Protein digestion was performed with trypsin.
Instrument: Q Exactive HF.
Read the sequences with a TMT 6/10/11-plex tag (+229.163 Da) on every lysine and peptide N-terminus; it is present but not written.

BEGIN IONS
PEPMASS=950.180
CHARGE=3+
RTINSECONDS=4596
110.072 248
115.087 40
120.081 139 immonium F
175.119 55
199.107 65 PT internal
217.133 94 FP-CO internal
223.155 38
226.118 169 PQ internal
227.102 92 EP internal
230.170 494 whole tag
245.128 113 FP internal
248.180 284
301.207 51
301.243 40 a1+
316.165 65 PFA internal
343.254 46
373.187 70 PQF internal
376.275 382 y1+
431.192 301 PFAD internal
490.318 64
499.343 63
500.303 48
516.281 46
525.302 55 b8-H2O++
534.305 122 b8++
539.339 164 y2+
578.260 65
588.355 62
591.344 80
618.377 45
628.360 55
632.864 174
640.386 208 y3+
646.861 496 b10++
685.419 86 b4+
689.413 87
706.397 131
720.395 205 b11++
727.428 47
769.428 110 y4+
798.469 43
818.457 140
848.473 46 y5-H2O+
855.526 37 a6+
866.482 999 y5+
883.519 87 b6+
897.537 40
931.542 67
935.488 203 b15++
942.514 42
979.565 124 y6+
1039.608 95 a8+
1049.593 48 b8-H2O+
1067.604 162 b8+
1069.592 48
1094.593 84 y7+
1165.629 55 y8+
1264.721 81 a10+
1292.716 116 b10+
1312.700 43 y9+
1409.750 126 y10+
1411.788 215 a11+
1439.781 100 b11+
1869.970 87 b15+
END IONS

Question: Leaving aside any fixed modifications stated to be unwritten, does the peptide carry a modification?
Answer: None.

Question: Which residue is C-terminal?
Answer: Lysine (K)

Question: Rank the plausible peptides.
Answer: VRAEPTPSPQFPFADIPETYK, probability 99%